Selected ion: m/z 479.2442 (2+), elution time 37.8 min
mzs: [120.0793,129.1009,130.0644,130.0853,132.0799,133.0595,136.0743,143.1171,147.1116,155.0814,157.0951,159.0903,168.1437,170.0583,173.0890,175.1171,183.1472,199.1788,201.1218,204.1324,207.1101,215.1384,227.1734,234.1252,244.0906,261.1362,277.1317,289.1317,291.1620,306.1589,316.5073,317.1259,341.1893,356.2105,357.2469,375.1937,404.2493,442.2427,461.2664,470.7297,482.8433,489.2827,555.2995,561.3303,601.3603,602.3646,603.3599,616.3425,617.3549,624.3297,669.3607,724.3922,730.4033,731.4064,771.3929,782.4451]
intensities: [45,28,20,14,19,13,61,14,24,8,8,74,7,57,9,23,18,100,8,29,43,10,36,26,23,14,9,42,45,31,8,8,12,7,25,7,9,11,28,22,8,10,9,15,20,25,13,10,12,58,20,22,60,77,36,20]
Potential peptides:
  WFYGISGK - almost certain, 99%
Modified residues: none
Bonds covered: 7 of 7
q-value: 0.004
Neutral mass: 956.474 Da
Order not fixed by the main ion series: none
Peak assignments: {"120.0793": "immonium F", "129.1009": "y1-H2O", "130.0853": "y1-NH3", "136.0743": "immonium Y", "147.1116": "y1", "159.0903": "immonium W", "204.1324": "y2", "291.1620": "y3", "306.1589": "a2", "404.2493": "y4", "461.2664": "y5", "470.7297": "parent-NH3++", "624.3297": "y6", "771.3929": "y7"}

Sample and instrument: Digestion: trypsin. Setup: Orbitrap Exploris 480, HCD.